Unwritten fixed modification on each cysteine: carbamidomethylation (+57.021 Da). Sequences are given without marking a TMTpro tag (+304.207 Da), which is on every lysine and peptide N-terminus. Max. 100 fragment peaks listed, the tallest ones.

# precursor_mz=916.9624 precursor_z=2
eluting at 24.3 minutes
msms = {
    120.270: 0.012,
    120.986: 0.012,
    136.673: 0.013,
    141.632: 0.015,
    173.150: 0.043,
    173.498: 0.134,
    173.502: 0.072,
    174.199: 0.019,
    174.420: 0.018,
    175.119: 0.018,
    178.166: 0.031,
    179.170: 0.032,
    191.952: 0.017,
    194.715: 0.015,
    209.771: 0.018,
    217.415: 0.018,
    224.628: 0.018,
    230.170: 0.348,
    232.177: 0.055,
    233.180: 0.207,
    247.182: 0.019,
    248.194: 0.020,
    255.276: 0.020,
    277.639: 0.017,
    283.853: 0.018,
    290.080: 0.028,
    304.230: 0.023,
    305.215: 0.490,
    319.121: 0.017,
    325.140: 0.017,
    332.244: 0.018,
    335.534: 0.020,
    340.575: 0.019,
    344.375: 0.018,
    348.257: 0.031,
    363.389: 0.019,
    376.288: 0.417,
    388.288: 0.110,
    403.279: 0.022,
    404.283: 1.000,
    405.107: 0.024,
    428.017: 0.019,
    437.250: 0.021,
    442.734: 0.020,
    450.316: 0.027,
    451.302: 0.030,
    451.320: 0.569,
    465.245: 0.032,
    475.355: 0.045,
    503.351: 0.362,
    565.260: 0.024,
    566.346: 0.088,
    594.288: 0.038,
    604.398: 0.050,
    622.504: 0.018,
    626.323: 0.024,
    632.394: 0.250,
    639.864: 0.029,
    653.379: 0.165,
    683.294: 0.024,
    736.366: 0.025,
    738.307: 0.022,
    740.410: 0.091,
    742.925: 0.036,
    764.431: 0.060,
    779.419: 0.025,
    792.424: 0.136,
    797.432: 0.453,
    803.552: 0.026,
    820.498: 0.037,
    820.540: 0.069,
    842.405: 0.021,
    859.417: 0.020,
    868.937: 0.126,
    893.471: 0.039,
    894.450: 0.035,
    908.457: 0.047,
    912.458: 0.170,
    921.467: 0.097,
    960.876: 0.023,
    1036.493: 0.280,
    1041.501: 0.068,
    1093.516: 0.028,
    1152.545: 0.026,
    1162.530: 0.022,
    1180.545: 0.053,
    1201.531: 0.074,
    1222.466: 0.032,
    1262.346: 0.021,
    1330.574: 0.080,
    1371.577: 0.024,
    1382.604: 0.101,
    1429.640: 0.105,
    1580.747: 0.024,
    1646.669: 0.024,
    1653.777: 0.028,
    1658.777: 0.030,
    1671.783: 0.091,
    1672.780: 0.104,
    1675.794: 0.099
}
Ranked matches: {"VVECEDGSSDK": "99%"}
Modified residues: only the fixed ones; Chemical formula: C63[13C]14H127N15[15N]4O29S; Monoisotopic mass: 1831.9119 Da; Precursor error: -0.9 ppm; Explained intensity: 67%; Bond coverage: 10 of 10
Matched peaks: 290.080 int(EC) | 305.215 whole tag | 376.288 a1 | 404.283 b1 | 405.107 int(CED) | 451.320 y1 | 475.355 a2 | 503.351 b2 | 566.346 y2 | 604.398 a3 | 632.394 b3 | 653.379 y3 | 740.410 y4 | 764.431 a4 | 779.419 y5-H2O | 792.424 b4 | 797.432 y5 | 893.471 a5 | 894.450 y6-H2O | 908.457 precursor-NH3^2+ | 912.458 y6 | 921.467 b5 | 1036.493 b6 | 1041.501 y7 | 1093.516 b7 | 1152.545 a8 | 1162.530 b8-H2O | 1180.545 b8 | 1201.531 y8 | 1330.574 y9 | 1382.604 b10 | 1429.640 y10

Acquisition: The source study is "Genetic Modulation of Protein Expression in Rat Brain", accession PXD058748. Organism(s): Rattus norvegicus. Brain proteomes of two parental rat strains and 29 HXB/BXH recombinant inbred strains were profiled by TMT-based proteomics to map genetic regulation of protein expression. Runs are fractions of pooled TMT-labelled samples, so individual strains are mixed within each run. Sample details: material: whole brain. Protease for the digest: trypsin. Measured on Orbitrap Fusion (HCD).